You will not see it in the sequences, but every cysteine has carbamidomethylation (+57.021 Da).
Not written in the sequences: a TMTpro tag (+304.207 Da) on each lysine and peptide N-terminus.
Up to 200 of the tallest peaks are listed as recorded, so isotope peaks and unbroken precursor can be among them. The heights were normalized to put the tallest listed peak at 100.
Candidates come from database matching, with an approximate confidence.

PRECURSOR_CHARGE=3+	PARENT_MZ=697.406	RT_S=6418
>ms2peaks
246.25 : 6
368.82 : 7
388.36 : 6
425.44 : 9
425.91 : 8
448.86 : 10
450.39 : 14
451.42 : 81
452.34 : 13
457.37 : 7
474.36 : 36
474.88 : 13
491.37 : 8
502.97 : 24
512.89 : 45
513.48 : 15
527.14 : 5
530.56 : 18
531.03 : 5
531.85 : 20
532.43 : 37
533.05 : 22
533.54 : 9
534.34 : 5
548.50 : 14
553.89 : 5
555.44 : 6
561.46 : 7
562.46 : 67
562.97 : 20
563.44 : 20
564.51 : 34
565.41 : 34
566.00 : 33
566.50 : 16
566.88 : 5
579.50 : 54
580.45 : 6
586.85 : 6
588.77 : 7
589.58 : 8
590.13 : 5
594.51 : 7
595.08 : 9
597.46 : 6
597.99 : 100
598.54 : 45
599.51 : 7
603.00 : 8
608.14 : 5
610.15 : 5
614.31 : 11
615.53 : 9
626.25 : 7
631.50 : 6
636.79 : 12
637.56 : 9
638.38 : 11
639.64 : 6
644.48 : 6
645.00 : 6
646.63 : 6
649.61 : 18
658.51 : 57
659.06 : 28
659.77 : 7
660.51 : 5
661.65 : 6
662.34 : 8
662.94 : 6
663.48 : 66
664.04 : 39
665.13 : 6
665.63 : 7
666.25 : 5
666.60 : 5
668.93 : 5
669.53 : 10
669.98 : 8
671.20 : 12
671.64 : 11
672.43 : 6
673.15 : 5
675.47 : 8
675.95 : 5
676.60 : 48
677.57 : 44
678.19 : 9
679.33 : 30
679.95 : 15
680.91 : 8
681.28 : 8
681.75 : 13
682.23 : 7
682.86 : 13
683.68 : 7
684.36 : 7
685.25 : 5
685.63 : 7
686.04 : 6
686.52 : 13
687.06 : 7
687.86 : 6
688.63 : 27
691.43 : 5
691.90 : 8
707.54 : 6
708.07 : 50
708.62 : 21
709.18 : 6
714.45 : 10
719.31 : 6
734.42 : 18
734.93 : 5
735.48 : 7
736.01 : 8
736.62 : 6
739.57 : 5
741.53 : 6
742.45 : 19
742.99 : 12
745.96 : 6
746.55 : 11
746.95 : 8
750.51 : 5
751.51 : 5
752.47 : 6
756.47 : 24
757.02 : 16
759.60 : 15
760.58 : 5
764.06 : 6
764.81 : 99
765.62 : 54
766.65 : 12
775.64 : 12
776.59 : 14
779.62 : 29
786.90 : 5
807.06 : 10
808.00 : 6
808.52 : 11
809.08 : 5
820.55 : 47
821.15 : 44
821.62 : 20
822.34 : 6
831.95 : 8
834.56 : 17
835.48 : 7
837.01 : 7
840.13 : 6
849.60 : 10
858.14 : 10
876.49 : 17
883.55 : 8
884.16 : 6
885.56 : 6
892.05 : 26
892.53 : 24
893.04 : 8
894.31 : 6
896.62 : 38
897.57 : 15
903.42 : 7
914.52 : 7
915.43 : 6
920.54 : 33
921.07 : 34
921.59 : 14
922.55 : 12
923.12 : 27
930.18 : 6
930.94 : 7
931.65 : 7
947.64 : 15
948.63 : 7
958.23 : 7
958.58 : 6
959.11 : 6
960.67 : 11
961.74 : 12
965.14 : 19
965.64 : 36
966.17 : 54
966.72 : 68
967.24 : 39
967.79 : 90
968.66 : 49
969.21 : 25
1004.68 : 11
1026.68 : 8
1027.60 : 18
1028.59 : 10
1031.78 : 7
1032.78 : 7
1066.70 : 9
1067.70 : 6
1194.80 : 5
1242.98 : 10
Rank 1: LDILHQVAMWQK [confident]
Modified residues: only the fixed ones
Molecular formula: C84[13C]14H158N20[15N]4O23S
Theoretical neutral mass: 2089.2003 Da
Share of listed intensity explained: 23%
Protein's organism: Homo sapiens
Precursor neutral mass: 2089.196 Da
Fragment assignments: 448.86 -> b5²⁺ or y4²⁺ | 451.42 -> y1 | 452.34 -> y1 M+1 | 512.89 -> b6²⁺ | 562.46 -> b7²⁺ | 579.50 -> y2 | 580.45 -> y2 M+1 | 597.99 -> y7²⁺ or b8²⁺ | 663.48 -> b9²⁺ | 756.47 -> b10²⁺ | 759.60 -> b4 | 760.58 -> b4 M+1 | 779.62 -> y10²⁺ | 820.55 -> b11²⁺ | 896.62 -> y4 or b5 | 967.79 -> y5 | 968.66 -> y5 M+1 | 1066.70 -> y6 | 1067.70 -> y6 M+1

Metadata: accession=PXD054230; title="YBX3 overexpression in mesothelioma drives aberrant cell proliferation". In terms of species, the sample is from Homo sapiens. Experimental condition: material: cultured cells; extract: OOPS interface (RNA-bound proteins); mixed conditions: mesothelioma patient-derived cell lines 7T, 8T, 13T and healthy primary control cells. The digestion used trypsin. MS2 spectra: CID, acquired on Orbitrap Fusion Lumos. Expect fragment mass errors of up to 0.5 m/z.